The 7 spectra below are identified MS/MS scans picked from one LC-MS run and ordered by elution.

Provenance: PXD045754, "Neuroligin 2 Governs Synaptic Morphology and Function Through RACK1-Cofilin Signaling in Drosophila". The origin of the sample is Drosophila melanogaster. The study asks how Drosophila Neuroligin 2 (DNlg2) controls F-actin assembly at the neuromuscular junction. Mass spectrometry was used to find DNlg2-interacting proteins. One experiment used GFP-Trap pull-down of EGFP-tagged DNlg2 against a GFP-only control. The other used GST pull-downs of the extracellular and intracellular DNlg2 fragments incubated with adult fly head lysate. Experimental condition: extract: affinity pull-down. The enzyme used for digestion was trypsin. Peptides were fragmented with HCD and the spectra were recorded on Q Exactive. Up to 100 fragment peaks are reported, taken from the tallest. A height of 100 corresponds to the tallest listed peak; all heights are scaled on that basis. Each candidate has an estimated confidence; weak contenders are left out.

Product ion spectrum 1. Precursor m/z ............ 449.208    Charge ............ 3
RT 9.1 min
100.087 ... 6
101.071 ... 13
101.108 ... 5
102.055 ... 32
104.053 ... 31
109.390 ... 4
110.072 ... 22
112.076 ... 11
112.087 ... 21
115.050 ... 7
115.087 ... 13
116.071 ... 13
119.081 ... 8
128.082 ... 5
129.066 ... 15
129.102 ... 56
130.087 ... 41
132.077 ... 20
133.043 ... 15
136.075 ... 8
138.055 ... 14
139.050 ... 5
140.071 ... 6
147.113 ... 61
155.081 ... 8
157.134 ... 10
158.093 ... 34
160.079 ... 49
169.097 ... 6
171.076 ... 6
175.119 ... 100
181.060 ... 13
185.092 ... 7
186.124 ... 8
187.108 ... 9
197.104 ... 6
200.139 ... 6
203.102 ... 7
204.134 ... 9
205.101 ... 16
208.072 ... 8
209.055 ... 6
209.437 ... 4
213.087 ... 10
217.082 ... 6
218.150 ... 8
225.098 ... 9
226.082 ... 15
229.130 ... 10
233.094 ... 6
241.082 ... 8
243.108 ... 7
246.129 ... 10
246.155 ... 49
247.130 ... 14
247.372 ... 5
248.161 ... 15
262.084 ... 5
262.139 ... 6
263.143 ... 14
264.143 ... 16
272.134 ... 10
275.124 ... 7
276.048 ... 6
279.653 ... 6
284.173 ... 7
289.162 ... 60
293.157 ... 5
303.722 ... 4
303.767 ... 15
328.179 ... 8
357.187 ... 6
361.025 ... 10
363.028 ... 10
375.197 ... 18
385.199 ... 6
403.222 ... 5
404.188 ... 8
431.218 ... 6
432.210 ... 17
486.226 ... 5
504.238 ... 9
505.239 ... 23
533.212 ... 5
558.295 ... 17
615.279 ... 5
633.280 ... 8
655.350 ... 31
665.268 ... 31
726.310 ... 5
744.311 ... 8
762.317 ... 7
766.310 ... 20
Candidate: QNNAREEEEAR
Chance of being right: 99%
Formula: C51H84N20O23 | Monoisotopic mass: 1344.6018 Da | Order not fixed by the main ion series: Q1-N2, N3-R5
Peak labels: a1 (101.071), immonium E (102.055), immonium R-NH3 (112.087), y1-NH3 (158.093), y1 (175.119), b2-H2O (225.098), b2-NH3 (226.082), y2-NH3 (229.130), b2 (243.108), y2 (246.155), y3-H2O (357.187), y3 (375.197), y4-H2O (486.226), y4 (504.238), y5-H2O (615.279), y5 (633.280), y6-H2O (744.311), y6 (762.317)

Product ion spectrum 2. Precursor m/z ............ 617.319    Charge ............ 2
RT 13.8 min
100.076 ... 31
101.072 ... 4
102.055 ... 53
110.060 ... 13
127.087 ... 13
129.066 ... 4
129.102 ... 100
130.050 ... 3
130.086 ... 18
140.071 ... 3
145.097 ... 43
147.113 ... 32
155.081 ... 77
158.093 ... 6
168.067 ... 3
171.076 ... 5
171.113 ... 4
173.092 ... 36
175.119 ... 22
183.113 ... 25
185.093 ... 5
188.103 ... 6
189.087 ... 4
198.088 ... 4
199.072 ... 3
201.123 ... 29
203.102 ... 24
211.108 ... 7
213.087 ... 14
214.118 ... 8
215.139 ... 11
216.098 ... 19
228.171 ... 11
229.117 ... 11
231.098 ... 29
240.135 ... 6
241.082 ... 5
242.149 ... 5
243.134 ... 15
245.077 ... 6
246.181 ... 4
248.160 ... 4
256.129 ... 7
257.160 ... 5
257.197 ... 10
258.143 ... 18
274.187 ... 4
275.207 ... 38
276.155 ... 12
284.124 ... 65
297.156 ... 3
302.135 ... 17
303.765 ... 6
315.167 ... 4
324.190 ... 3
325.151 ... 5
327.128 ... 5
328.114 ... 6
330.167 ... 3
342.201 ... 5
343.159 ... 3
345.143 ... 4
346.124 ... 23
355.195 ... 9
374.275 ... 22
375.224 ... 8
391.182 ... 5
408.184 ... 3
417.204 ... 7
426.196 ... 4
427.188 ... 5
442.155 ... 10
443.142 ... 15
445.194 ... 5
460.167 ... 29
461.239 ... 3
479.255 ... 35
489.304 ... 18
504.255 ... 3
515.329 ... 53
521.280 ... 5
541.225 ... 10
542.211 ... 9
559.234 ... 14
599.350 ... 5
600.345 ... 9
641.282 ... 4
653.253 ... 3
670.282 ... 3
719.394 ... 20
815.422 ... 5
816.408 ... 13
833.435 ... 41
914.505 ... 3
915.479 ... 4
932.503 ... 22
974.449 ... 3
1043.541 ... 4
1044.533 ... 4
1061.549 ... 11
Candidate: ATEVNTEDVKK
Chance of being right: 99%
Formula: C51H88N14O21 | Monoisotopic mass: 1232.6248 Da | Order not fixed by the main ion series: A1-T2, T6-E7
Peak labels: immonium E (102.055), y1-H2O (129.102), y1-NH3 (130.086), a2 (145.097), y1 (147.113), b2-H2O (155.081), b2 (173.092), y2-H2O (257.197), y2 (275.207), b3-H2O (284.124), VNT-H2O internal (297.156), b3 (302.135), VNT internal (315.167), EVN-H2O internal (325.151), NTE-H2O internal (327.128), TED-H2O internal (328.114), TEV internal (330.167), EVN internal (343.159), NTE internal (345.143), TED internal (346.124), y3 (374.275), TEDV internal (445.194), NTED internal (460.167), y4 (489.304), y6 (719.394), y7-H2O (815.422), y7-NH3 (816.408), y7 (833.435), y8-NH3 (915.479), y8 (932.503), y9-H2O (1043.541), y9 (1061.549)

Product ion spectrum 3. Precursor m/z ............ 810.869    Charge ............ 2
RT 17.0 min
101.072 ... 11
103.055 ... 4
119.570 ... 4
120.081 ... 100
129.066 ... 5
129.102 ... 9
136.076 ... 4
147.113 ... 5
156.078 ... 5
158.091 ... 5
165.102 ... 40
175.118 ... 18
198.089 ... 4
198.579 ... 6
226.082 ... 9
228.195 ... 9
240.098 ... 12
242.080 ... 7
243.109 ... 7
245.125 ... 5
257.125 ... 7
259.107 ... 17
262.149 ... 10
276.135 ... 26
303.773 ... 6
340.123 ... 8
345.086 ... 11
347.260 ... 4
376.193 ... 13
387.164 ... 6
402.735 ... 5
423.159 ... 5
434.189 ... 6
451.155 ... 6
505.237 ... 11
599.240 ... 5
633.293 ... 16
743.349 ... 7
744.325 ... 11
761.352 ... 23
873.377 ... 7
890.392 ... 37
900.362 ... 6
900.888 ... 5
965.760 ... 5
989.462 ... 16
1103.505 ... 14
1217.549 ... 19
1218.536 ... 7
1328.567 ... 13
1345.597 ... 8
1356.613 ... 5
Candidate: FQQNNVEQQENSR
Chance of being right: 99%
Formula: C65H101N23O26 | Monoisotopic mass: 1619.7288 Da | Order not fixed by the main ion series: F1-Q2
Peak labels: immonium Q (101.072), immonium F (120.081), y1-NH3 (158.091), y1 (175.118), QN internal (243.109), y2-NH3 (245.125), QQ internal (257.125), b2-NH3 (259.107), y2 (262.149), b2 (276.135), y3 (376.193), b3-NH3 (387.164), y4 (505.237), y5 (633.293), y6-NH3 (744.325), y6 (761.352), y7 (890.392), y8 (989.462), y9 (1103.505), y10 (1217.549), y11-NH3 (1328.567), y11 (1345.597)

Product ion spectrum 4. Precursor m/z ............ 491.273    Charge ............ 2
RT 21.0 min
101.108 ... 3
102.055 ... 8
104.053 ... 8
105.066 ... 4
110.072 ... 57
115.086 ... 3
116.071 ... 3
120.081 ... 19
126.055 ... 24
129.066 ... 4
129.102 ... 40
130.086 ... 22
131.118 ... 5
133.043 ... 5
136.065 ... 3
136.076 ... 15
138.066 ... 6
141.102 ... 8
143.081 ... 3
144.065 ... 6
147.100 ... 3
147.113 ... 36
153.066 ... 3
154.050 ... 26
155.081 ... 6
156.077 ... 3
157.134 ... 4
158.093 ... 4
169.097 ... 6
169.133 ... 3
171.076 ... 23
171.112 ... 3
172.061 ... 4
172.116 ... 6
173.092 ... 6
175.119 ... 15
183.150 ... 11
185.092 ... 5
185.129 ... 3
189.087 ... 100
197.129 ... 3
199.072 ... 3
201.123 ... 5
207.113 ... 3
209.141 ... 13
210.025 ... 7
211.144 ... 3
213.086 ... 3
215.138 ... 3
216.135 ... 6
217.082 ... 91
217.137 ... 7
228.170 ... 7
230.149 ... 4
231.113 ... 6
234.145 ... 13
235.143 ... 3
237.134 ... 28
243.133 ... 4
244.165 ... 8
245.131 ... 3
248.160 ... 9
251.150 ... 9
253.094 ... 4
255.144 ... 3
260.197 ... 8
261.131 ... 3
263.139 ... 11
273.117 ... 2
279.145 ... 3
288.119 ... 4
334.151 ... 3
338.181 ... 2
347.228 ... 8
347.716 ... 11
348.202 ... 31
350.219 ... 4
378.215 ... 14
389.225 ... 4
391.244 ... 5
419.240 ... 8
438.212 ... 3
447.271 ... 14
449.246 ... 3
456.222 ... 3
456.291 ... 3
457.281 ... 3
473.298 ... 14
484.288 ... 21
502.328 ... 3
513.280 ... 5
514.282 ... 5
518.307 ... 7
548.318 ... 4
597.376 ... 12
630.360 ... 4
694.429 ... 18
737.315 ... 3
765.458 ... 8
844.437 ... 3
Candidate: SEAPLHVTK
Chance of being right: 99%
Formula: C43H72N12O14 | Monoisotopic mass: 980.5291 Da | Order not fixed by the main ion series: S1-E2
Peak labels: immonium K (101.108), immonium E (102.055), immonium H (110.072), y1-H2O (129.102), y1-NH3 (130.086), y1 (147.113), a2 (189.087), b2-H2O (199.072), b2 (217.082), y2-H2O (230.149), y2 (248.160), b3 (288.119), HVT internal (338.181), y3 (347.228), y6++ (347.716), PLH internal (348.202), LHV internal (350.219), APLH internal (419.240), PLHV internal (447.271), y4 (484.288), PLHVT internal (548.318), y5 (597.376), y6 (694.429), y7 (765.458)

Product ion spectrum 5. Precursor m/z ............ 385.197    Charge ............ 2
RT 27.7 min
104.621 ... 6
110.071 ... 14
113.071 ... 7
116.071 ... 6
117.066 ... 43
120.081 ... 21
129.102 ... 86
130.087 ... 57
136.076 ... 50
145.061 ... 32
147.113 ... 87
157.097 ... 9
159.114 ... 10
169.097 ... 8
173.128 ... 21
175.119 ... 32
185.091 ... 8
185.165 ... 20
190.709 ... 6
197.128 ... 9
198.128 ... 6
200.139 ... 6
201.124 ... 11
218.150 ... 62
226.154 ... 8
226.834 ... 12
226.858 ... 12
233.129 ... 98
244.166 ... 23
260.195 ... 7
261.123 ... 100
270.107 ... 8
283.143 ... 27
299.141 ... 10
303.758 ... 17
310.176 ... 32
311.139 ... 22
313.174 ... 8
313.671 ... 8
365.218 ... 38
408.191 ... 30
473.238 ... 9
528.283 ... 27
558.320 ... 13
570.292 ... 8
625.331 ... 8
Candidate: GSPYFAK
Chance of being right: 98%
Formula: C37H52N8O10 | Monoisotopic mass: 768.3806 Da | Order not fixed by the main ion series: G1-S2
Peak labels: a2 (117.066), immonium F (120.081), y1-H2O (129.102), y1-NH3 (130.087), immonium Y (136.076), b2 (145.061), y1 (147.113), y2-H2O (200.139), y2-NH3 (201.124), y2 (218.150), y5++ (313.174), y3 (365.218), PYF internal (408.191), y4 (528.283), y5 (625.331)

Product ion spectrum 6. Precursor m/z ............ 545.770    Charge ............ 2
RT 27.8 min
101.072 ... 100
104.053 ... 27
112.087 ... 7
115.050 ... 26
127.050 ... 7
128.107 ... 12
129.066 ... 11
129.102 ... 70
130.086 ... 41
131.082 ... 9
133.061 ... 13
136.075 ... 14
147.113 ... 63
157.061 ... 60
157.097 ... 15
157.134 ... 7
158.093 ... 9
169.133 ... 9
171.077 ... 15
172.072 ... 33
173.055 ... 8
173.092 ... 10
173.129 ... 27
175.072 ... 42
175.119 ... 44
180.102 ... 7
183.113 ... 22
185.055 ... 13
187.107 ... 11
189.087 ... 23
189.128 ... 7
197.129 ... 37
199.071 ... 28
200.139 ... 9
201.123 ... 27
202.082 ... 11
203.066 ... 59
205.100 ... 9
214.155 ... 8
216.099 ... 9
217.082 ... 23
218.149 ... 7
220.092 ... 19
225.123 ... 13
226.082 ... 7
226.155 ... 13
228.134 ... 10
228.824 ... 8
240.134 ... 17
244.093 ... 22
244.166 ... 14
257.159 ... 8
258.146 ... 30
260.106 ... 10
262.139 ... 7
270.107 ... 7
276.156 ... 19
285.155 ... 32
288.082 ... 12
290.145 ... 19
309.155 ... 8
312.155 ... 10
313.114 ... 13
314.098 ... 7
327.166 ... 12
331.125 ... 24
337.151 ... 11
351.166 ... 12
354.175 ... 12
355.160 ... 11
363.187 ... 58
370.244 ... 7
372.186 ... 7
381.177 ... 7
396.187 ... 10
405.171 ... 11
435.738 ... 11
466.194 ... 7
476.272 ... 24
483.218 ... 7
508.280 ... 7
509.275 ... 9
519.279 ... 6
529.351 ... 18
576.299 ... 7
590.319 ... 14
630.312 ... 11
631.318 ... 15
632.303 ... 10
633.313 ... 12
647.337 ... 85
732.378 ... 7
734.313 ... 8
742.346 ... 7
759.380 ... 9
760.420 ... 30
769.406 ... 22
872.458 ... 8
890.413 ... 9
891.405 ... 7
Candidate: SDQLGNLSEK
Chance of being right: 99%
Formula: C44H75N13O19 | Monoisotopic mass: 1089.5302 Da | Order not fixed by the main ion series: S1-D2
Peak labels: immonium Q (101.072), y1-H2O (129.102), y1-NH3 (130.086), y1 (147.113), a2 (175.072), b2-H2O (185.055), b2 (203.066), y2-H2O (258.146), y2 (276.156), LGN internal (285.155), b3-H2O (313.114), b3-NH3 (314.098), b3 (331.125), y3 (363.187), GNLS internal (372.186), y8-H2O++ (435.738), y4 (476.272), b5-H2O (483.218), y5 (590.319), y6-NH3 (630.312), y6 (647.337), y7 (760.420)

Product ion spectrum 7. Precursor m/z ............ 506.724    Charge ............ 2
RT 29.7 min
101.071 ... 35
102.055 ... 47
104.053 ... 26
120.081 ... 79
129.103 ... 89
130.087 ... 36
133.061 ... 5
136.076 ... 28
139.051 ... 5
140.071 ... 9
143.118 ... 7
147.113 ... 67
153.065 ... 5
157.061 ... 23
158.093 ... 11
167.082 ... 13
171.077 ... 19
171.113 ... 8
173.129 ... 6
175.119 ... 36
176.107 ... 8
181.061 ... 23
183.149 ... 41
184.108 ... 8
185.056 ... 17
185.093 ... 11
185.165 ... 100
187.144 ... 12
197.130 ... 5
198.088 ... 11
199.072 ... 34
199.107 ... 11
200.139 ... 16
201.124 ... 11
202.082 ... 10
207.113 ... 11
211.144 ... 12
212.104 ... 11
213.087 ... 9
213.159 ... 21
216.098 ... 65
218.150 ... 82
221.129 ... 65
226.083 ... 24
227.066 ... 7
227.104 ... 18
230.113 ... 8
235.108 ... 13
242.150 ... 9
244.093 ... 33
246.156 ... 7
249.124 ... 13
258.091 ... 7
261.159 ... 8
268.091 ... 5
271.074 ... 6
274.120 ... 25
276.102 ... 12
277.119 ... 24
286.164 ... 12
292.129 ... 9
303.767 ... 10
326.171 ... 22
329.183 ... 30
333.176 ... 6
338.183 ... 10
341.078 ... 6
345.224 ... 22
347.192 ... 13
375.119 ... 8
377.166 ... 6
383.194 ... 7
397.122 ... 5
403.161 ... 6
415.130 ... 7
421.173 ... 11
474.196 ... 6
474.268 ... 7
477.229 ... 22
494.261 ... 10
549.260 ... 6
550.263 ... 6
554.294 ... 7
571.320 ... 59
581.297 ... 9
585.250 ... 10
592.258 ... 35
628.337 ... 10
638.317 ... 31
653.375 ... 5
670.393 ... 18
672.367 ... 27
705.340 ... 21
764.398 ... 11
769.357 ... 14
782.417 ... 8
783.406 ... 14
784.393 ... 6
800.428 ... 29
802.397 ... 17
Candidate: NEMGSFEAK
Chance of being right: 99%
Formula: C42H65N11O16S | Monoisotopic mass: 1011.4331 Da | Order not fixed by the main ion series: N1-E2
Peak labels: immonium E (102.055), immonium M (104.053), immonium F (120.081), y1-H2O (129.103), y1-NH3 (130.087), y1 (147.113), y2-H2O (200.139), y2-NH3 (201.124), a2 (216.098), y2 (218.150), b2-H2O (226.083), b2-NH3 (227.066), b2 (244.093), MGS-H2O internal (258.091), GSF-H2O internal (274.120), MGS internal (276.102), GSF internal (292.129), y3-H2O (329.183), y3 (347.192), b4-NH3 (415.130), GSFE internal (421.173), y4 (494.261), y5 (581.297), y6 (638.317), y7 (769.357)
Probable co-eluting peptide: VLQTPEVAR/2 at m/z 506.79, with y1 (175.119), b2 (213.159), y2 (246.156), y3 (345.224), y4 (474.268), y5 (571.320), y6 (672.367), y7 (800.428)